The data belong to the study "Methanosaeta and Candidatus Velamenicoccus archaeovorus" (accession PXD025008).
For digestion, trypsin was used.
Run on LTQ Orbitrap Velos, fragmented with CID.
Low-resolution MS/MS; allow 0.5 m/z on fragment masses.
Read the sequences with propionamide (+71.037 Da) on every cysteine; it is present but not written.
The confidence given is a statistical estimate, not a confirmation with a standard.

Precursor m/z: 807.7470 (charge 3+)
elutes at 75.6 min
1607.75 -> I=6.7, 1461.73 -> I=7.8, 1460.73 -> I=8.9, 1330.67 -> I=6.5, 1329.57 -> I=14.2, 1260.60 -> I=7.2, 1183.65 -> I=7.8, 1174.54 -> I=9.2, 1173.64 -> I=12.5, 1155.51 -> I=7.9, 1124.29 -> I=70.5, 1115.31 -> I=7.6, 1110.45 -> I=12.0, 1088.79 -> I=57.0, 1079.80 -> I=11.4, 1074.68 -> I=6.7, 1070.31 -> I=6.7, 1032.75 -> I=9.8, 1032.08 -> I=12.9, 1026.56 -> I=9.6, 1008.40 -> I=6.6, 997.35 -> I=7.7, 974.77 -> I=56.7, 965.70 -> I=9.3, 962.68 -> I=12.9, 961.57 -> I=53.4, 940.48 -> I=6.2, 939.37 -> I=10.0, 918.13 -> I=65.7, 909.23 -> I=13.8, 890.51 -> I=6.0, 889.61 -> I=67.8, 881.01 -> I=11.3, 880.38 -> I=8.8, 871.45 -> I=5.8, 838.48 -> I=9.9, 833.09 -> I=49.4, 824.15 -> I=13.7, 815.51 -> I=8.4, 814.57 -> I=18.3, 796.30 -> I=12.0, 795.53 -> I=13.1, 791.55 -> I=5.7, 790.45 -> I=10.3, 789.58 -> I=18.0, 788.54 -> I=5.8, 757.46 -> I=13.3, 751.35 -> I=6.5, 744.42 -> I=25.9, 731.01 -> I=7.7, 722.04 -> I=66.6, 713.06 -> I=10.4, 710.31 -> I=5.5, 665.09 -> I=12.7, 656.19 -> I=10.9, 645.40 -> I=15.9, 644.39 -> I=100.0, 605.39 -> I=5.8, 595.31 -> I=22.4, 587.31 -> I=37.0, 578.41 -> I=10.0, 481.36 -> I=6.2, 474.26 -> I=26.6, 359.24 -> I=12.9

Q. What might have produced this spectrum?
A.
#1 SPPEALDQTSFSSLFGLGLDLAR | 99%

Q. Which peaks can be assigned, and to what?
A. 359.24: y3, 474.26: y4, 587.31: y5, 644.39: y6, 757.46: y7, 814.57: y8, 961.57: y9, 481.36: y9++, 1074.68: y10, 595.31: b6, 710.31: b7, 838.48: b8, 939.37: b9, 1026.56: b10, 1173.64: b11, 1260.60: b12, 1460.73: b14, 731.01: b14++, 1607.75: b15, 833.09: b16++, 889.61: b17++, 918.13: b18++, 974.77: b19++, 1032.08: b20++, 1088.79: b21++, 1124.29: b22++, 1008.40: b10-H2O, 1155.51: b11-H2O, 578.41: b11-H2O++, 1329.57: b13-H2O, 722.04: b14-H2O++, 795.53: b15-H2O++, 824.15: b16-H2O++, 880.38: b17-H2O++, 909.23: b18-H2O++, 965.70: b19-H2O++, 1079.80: b21-H2O++, 645.40: y6 isotope, 815.51: y8 isotope, 940.48: b9 isotope, 962.68: y9 isotope, 1174.54: b11 isotope, 1330.67: b13-H2O isotope, 1461.73: b14 isotope

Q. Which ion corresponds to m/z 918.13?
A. m/z 918.13 is labelled b18++, which refers to the first 18 residues (SPPEALDQTSFSSLFGLG), charge 2+.

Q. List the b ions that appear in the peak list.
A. b6, b7, b8, b9, b10, b11, b12, b14, b15, b16, b17, b18, b19, b20, b21 and b22.

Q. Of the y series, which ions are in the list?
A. y3, y4, y5, y6, y7, y8, y9 and y10.

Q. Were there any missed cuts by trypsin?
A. No.